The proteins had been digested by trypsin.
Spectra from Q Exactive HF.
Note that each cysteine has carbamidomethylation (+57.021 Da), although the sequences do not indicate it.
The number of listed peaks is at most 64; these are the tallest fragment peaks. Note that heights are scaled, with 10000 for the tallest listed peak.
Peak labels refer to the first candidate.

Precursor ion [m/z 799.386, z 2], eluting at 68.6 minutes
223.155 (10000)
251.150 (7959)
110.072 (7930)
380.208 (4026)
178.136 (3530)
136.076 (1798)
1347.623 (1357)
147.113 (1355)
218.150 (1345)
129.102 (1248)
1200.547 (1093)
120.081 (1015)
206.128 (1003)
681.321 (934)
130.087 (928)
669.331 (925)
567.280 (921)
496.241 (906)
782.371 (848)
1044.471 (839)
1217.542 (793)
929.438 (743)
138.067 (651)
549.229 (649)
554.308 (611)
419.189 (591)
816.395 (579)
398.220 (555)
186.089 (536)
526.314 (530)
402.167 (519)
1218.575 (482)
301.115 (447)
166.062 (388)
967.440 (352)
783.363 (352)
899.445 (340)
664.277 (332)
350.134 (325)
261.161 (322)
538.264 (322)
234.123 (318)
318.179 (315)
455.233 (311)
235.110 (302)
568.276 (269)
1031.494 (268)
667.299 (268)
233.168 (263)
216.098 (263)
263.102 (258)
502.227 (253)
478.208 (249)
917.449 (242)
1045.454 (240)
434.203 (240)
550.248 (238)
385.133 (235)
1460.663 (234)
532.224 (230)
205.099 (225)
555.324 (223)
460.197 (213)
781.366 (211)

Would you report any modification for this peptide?
Modifications to report: none.

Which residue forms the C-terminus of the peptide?
Lysine [K].

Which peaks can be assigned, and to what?
ion	m/z
imm(H)	110.072
imm(F)	120.081
y1-H2O+	129.102
y1-NH3+	130.087
imm(Y)	136.076
y1+	147.113
internal-NA	186.089
internal-FG	205.099
internal-TN	216.098
y2+	218.150
a2+	223.155
b2+	251.150
internal-LF	261.161
internal-DF	263.102
internal-NAD	301.115
internal-LFG	318.179
internal-ADY	350.134
b3-H2O+	380.208
b3+	398.220
internal-FTNA	434.203
b4+	455.233
y4+	496.241
a5+	526.314
y5-NH3+	550.248
b5+	554.308
y5+	567.280
b6+	669.331
y6+	681.321
y7+	782.371
b7+	816.395
b8-H2O+	899.445
b8+	917.449
y8+	929.438
b9+	1031.494
y9+	1044.471
y11+	1200.547
b11+	1217.542
y12+	1347.623

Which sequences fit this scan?
1. HLFGVDFTNADYAK	secure, 99%

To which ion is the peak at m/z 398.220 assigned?
The signal at m/z 398.220 corresponds to b3+, namely the first 3 residues (HLF), charge 1+.